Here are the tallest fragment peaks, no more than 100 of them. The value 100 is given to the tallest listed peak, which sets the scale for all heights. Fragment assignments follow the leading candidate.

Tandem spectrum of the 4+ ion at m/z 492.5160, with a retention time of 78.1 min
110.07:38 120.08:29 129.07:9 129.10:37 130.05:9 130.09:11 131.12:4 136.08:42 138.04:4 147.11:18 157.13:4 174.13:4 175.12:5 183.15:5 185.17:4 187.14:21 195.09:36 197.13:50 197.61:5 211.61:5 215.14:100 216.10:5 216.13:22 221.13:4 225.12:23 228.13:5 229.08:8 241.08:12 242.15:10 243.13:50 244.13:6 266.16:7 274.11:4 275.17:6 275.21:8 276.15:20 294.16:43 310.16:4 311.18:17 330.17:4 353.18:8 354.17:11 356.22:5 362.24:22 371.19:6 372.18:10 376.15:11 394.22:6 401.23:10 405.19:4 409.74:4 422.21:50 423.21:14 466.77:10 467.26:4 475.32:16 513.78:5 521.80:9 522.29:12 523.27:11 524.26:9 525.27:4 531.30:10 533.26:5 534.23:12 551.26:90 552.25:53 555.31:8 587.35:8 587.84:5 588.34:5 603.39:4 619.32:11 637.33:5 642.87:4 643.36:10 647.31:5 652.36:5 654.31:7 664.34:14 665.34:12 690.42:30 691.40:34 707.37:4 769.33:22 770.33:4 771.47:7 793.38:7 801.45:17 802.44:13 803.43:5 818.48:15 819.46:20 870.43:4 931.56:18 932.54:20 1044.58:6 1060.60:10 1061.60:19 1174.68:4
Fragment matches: [(110.07, "imm H"), (129.10, "y_1-H2O"), (130.09, "y_1-NH3"), (147.11, "y_1"), (195.09, "b_2"), (211.61, "b_4^2+"), (215.14, "int(EL-CO)"), (216.10, "int(SQ)"), (216.13, "int(SK)"), (225.12, "int(EL-H2O)"), (228.13, "int(VQ)"), (242.15, "int(QL)"), (243.13, "int(EL)"), (266.16, "a_3"), (275.21, "y_2"), (276.15, "b_3-H2O"), (294.16, "b_3"), (330.17, "int(LQ(deam)S)"), (353.18, "int(QEL-H2O)"), (354.17, "int(ELE-H2O)"), (356.22, "int(LEI)"), (362.24, "y_3"), (371.19, "int(QEL)"), (372.18, "int(ELE)"), (394.22, "a_4"), (401.23, "y_7-H2O^2+"), (405.19, "b_4-NH3"), (422.21, "b_4"), (466.77, "y_8^2+"), (475.32, "y_4"), (522.29, "y_9-H2O^2+"), (523.27, "a_5"), (531.30, "y_9^2+"), (534.23, "b_5-NH3"), (551.26, "b_5"), (587.84, "y_10^2+"), (603.39, "y_5"), (643.36, "y_11-H2O^2+"), (647.31, "b_6-NH3"), (652.36, "y_11^2+"), (664.34, "b_6"), (690.42, "y_6"), (793.38, "b_7"), (801.45, "y_7-H2O"), (802.44, "y_7-NH3"), (819.46, "y_7"), (932.54, "y_8"), (1061.60, "y_9"), (1174.68, "y_10")]
Ranking:
- HGVQELEIELQ(deam)SQLSKK: 65%
- HGVQELEIELQSQ(deam)LSKK: 20%
The fragments leave the site open.
Protein: Keratin, type I cytoskeletal 9 (KRT9, P35527) | Protein positions: 375-391 | Taxon: Homo sapiens | Measured neutral mass: 1966.035 Da

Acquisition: Sample source (organism): Homo sapiens. Sample conditions: material: urine; method: Orbitrap Exploris 480, FAIMS 3 compensation voltages, 180 min gradient. The peptides come from proteins digested with trypsin. Spectra were acquired by HCD fragmentation.